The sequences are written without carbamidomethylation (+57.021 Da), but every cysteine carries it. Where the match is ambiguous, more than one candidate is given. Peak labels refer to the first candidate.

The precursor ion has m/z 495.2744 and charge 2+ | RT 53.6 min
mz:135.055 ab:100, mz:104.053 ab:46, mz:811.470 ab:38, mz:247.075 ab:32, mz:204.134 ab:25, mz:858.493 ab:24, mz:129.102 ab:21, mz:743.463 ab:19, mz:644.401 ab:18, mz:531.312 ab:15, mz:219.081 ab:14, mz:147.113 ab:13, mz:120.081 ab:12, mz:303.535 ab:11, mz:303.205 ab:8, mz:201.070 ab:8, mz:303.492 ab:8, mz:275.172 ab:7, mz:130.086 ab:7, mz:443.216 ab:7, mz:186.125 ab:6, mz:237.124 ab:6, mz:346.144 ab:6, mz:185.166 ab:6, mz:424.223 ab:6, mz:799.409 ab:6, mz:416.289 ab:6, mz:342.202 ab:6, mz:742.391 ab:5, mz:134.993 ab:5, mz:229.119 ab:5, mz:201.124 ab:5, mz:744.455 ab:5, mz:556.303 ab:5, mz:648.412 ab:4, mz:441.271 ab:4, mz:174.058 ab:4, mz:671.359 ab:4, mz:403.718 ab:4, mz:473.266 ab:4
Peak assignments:
147.11 → y1 +K
204.13 → y2 +G
303.21 → y3 +V
416.29 → y4 +L
531.31 → y5 +D
644.40 → y6 +I
743.46 → y7 +V
858.49 → y8 +D
247.08 → b2 +MD
346.14 → b3 +V
129.10 → y1-H2O
130.09 → y1-NH3
186.13 → y2-H2O
219.08 → a2
201.12 → internal ID-CO
229.12 → internal ID
342.20 → internal IDL
441.27 → internal VIDL
443.22 → internal DVID
104.05 → imm(M)
Matches:
* MDVIDLVGK (prob. 90%)
Mods: none | Chemical formula: C43H76N10O14S | Theoretical neutral mass: 988.5263 Da | Precursor error: +8.0 ppm | Explained intensity: 54% | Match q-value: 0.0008 | Precursor neutral mass: 988.534 Da | Residues the ladder does not order: none

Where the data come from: The sample was sourced from Cohnella sp. Proteolytic enzyme: trypsin. Instrument: Q Exactive HF, HCD.